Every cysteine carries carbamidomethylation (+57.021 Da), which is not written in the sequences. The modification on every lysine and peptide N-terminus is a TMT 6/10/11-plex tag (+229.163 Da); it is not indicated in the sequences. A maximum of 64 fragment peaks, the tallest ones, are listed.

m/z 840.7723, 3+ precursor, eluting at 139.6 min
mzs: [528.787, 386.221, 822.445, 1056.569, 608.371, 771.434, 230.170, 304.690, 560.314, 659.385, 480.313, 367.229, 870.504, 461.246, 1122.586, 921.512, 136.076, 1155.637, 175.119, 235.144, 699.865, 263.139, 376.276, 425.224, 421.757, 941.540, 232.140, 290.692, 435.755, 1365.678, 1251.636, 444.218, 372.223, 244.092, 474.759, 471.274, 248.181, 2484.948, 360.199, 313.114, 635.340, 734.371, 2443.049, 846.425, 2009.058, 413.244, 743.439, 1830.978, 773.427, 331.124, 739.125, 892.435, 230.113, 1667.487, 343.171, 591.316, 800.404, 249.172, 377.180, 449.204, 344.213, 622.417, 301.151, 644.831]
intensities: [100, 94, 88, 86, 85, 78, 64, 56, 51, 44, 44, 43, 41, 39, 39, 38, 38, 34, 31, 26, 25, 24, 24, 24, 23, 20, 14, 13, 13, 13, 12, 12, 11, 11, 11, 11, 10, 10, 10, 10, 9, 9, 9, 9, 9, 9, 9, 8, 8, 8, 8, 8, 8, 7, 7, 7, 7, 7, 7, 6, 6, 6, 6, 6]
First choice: HLQYVADVNESNVYVVTQGR, probability 0.99
PTMs: only the fixed ones; Formula: C108[13C]4H175N30[15N]O35; Source protein: Growth factor receptor-bound protein 7 (GRB7, Q14451); Protein positions: 271-290; Taxon: Homo sapiens; Neutral mass: 2519.295 Da; Residues the ladder does not order: S11-N12
Ions assigned: 136.08 [immonium Y] | 175.12 [y1] | 230.11 [int(TQ)] | 230.17 [intact tag] | 232.14 [y2] | 235.14 [int(YV-CO)] | 244.09 [int(NE)] | 263.14 [int(YV)] | 301.15 [int(SNV)] | 304.69 [b3++] | 313.11 [int(NES-H2O)] | 331.12 [int(NES)] | 343.17 [y3-NH3] | 360.20 [y3] | 367.23 [b1] | 377.18 [int(NVY)] | 386.22 [b4++] | 435.76 [b5++] | 444.22 [y4-NH3] | 449.20 [int(YVAD)] | 461.25 [y4] | 471.27 [b6++] | 480.31 [b2] | 528.79 [b7++] | 560.31 [y5] | 608.37 [b3] | 635.34 [b9++] | 659.39 [y6] | 699.87 [b10++] | 734.37 [b11-H2O++] | 743.44 [a4] | 771.43 [b4] | 800.40 [b12++] | 822.45 [y7] | 870.50 [b5] | 921.51 [y8] | 941.54 [b6] | 1056.57 [b7] | 1122.59 [y10] | 1155.64 [b8] | 1251.64 [y11] | 1365.68 [y12]

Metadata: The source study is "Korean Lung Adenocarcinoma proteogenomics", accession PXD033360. The sample was obtained from Homo sapiens. Conditions of this sample: material: lung tissue; clinical group: never-smoker lung adenocarcinoma without EGFR or ALK alteration; extract: tryptic peptides, high-pH reversed-phase fraction, global proteome; fraction: 13. Cleaved with trypsin. Fragment spectra were generated by HCD and measured on Q Exactive.